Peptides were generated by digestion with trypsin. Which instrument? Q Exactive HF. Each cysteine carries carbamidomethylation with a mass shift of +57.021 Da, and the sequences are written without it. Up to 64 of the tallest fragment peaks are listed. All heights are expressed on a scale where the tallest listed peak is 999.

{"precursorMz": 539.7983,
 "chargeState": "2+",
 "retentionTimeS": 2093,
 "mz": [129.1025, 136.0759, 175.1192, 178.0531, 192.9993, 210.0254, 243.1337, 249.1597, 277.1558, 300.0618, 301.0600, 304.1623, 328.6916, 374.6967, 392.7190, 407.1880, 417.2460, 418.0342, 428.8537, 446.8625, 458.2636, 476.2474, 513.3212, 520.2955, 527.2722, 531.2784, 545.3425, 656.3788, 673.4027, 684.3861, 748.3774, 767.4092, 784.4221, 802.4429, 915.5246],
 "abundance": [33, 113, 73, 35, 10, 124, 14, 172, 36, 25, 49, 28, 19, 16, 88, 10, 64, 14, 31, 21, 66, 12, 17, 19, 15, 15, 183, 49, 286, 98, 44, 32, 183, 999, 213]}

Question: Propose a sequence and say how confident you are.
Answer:
  YLEQKLER (prob. 0.99)

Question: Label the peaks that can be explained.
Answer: 136.0759: imm. Y, 175.1192: y1, 243.1337: LE internal, 249.1597: a2, 277.1558: b2, 304.1623: y2, 328.6916: y5-17^2, 392.7190: y6-18^2, 417.2460: y3, 458.2636: y7^2, 531.2784: p-17^2, 545.3425: y4, 656.3788: y5-17, 673.4027: y5, 784.4221: y6-18, 802.4429: y6, 915.5246: y7